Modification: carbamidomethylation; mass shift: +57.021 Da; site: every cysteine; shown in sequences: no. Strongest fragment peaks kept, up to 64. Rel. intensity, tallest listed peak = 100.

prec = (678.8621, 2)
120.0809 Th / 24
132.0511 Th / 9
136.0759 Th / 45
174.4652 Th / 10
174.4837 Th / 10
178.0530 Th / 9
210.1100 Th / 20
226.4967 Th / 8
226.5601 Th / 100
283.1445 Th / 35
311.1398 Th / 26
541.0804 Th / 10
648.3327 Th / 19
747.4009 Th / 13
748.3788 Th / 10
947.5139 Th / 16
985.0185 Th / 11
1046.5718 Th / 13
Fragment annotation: 648.3327 [y6], 747.4009 [y7], 947.5139 [y9], 311.1398 [b2], 283.1445 [a2], 120.0809 [imm F], 136.0759 [imm Y]
Proposed peptide: YFVSLVTGQQSK
Confidence in the match: high, 90%
Molecular formula: C62H97N15O19; Matched intensity: 46%; Bonds covered: 4 of 11; Measured neutral mass: 1355.710 Da

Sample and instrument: Sample details: material: tomb wall material. The digest was prepared with trypsin. The measurements used Orbitrap Exploris 480 as the mass spectrometer and HCD for fragmentation.